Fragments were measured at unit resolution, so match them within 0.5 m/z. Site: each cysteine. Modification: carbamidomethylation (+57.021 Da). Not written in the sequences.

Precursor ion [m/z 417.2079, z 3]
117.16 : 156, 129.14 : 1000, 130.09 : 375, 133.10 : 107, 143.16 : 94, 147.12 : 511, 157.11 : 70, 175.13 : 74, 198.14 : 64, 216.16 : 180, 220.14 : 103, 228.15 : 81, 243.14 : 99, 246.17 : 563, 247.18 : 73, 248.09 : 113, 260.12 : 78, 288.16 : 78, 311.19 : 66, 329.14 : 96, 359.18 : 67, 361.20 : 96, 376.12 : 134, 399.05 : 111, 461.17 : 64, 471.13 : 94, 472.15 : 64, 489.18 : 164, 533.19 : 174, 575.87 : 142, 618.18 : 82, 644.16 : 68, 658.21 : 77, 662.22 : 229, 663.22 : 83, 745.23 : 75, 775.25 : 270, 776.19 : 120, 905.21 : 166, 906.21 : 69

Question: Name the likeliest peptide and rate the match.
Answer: VCSKIEGDDVK - secure

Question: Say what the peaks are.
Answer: 129.14 -> y1-H2O, 246.17 -> y2, 147.12 -> y1, 775.25 -> y7, 662.22 -> y6, 533.19 -> y5, 575.87 -> y10++, 776.19 -> y7 isotope, 329.14 -> b3-H2O, 361.20 -> y3, 663.22 -> y6 isotope, 228.15 -> y2-H2O, 260.12 -> b2, 644.16 -> y6-H2O, 359.18 -> b6++

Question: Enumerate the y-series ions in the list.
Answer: y1, y2, y3, y5, y6, y7 and y10.

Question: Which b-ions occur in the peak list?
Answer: b2 and b6.

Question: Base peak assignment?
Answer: Peak m/z 129.14 -> y1-H2O: the last residue (K), charge 1+ after loss of water.